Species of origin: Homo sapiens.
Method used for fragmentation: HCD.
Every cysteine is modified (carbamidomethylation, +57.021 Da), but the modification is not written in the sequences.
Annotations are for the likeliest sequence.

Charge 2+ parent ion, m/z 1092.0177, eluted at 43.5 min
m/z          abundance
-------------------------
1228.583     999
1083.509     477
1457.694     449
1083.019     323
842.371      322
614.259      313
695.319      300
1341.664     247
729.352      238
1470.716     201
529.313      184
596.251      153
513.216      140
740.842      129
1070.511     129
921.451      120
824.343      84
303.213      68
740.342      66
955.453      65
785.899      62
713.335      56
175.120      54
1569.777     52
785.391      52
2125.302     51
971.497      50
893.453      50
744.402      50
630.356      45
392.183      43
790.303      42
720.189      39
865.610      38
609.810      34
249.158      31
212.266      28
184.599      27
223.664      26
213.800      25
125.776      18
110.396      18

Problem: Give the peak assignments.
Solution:
- 175.120: y1
- 303.213: y2
- 513.216: b5
- 529.313: y4
- 596.251: b6-H2O
- 614.259: b6
- 630.356: y5
- 695.319: b7-H2O
- 713.335: b7
- 744.402: y6
- 785.391: y13 2+
- 785.899: y13 2+ M+1
- 842.371: b8
- 921.451: y16 2+
- 955.453: b9
- 1083.019: precursor-H2O 2+
- 1083.509: precursor-NH3 2+
- 1228.583: y10
- 1341.664: y11
- 1470.716: y12
- 1569.777: y13

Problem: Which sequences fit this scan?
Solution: [-17.0265]-QMVGNTVELPEEENTPEKR
Estimated confidence: high, 99%

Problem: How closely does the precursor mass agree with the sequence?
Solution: Since the calculated m/z is 1092.0179, the error works out to -0.2 ppm.

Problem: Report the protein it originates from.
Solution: Neuronal calcium sensor 1 (NCS1, P62166), residues 130 to 148.

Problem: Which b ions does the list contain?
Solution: b5, b6, b7, b8 and b9.